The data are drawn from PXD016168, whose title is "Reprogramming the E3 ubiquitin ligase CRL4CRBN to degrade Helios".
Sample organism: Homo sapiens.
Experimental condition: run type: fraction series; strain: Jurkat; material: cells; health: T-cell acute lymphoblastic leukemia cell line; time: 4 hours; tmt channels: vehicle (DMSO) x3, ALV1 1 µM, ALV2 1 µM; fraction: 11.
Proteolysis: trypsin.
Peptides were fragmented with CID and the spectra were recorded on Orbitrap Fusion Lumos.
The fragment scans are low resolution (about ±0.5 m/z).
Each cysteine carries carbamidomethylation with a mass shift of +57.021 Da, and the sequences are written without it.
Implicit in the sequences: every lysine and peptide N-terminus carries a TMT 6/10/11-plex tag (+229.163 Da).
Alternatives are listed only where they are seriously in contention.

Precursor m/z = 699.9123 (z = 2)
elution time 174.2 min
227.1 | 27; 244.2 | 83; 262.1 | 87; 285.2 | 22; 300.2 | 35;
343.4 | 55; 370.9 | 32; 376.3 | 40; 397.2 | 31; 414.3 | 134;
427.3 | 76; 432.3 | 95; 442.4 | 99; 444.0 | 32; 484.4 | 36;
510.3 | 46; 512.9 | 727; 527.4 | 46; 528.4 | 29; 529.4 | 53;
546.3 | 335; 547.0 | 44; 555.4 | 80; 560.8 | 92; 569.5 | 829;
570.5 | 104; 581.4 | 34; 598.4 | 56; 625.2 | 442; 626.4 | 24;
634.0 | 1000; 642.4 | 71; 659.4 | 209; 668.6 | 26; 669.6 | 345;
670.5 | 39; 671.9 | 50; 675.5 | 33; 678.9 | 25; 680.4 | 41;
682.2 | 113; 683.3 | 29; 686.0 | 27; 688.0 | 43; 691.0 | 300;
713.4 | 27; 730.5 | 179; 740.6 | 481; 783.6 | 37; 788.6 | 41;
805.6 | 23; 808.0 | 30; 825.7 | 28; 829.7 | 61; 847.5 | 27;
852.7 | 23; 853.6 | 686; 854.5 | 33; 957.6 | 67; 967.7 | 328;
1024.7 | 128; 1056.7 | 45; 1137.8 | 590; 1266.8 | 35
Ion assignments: 244.2 is y2-H2O; 262.1 is y2; 343.4 is b1; 414.3 is y4-H2O or a2; 432.3 is y4; 442.4 is b2; 529.4 is y5-NH3; 546.3 is y5; 570.5 is b3; 642.4 is y6-NH3; 659.4 is y6; 669.6 is b4; 670.5 is b4 isotope; 691.0 is parent-H2O++; 713.4 is y7-NH3; 730.5 is y7; 740.6 is b5; 825.7 is a6; 853.6 is b6; 854.5 is b6 isotope; 957.6 is y9; 967.7 is b7; 1024.7 is b8; 1056.7 is y10; 1137.8 is b9; 1266.8 is b10
Best match: IVQVALNGLEN
Match probability: 0.99
Error: +1.4 ppm; Intensity explained: 51%; Cleavages seen: 10 of 10; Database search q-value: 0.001; Specificity: one end was not made by the enzyme; Order taken from the database: none